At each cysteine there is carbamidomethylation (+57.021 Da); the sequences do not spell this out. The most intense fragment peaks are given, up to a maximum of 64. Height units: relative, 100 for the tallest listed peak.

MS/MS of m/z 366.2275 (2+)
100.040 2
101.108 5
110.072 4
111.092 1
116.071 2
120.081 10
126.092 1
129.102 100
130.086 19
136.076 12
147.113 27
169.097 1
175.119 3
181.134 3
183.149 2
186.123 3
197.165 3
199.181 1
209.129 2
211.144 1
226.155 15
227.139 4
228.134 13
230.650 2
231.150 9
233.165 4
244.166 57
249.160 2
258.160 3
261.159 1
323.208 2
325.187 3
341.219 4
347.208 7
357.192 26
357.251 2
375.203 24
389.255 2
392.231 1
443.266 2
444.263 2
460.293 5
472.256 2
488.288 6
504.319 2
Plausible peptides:
  GGLFLPK - high, 90%
Modifications: none; Theoretical neutral mass: 730.4378 Da; Mass error: +3.7 ppm; Share of listed intensity explained: 82%; Cleavages seen: 4 of 6; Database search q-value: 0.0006; Species: Equus caballus; Measured neutral mass: 730.440 Da; Termini: one end was not made by the enzyme; Residues the ladder does not order: G1-L3
Explained peaks:
y1	147.113
y2	244.166
y3	357.251
y4	504.319
b3	228.134
b4	375.203
b5	488.288
y1-H2O	129.102
y1-NH3	130.086
y2-H2O	226.155
y2-NH3	227.139
b4-H2O	357.192
a4	347.208
a5	460.293
LP-CO internal	183.149
LP internal	211.144
LF-CO internal	233.165
LF internal	261.159
K immonium	101.108
F immonium	120.081

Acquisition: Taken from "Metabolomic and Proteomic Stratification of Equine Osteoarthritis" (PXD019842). Organism(s): Equus caballus. Experimental condition: material: synovial fluid; extract: ProteoMiner depleted. The sample was digested using trypsin. MS instrument: Q Exactive.